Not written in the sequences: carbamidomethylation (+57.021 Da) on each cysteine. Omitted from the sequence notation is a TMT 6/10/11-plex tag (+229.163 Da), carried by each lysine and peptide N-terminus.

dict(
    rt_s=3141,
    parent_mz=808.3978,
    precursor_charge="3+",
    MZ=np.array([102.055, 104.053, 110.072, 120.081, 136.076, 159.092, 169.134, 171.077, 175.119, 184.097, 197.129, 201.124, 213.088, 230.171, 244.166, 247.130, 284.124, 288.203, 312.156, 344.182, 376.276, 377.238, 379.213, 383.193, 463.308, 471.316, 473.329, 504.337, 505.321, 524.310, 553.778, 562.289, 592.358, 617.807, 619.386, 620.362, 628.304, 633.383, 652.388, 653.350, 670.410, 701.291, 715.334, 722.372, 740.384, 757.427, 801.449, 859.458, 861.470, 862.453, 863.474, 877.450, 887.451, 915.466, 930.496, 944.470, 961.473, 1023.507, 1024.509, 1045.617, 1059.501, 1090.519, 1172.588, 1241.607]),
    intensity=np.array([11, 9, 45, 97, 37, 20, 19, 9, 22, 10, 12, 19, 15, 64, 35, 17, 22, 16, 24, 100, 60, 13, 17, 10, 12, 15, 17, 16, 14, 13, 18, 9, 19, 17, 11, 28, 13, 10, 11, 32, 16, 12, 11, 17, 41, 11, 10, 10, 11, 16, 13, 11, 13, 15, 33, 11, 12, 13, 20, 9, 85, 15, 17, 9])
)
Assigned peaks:
102.055,immonium E
110.072,immonium H
120.081,immonium F
136.076,immonium Y
175.119,y1
230.171,intact tag
379.213,b5 2+
553.778,b8 2+
617.807,b9 2+
620.362,b4
628.304,y6
715.334,y7
757.427,b5
961.473,y9
1090.519,y10
Call: YGGLHFSDQVEVFSPPGSDR
Match confidence: 0.90
PTMs: only the fixed ones
Elemental formula: C106[13C]4H160N27[15N]O34
Theoretical neutral mass: 2422.1756 Da
Bond coverage: 9 of 19
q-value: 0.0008
Neutral mass: 2422.172 Da
Order taken from the database: Y1-L4, F6-D8, V12-F13, P15-D19

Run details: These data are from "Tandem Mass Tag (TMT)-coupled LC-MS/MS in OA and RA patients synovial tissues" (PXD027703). Source organism: Homo sapiens. The sample: run type: fraction series; material: synovial tissue; mixed groups: rheumatoid arthritis pools and osteoarthritis pools; extract: high pH reversed-phase peptide fraction. Enzyme: trypsin. Note that the data were acquired on Q Exactive with HCD fragmentation.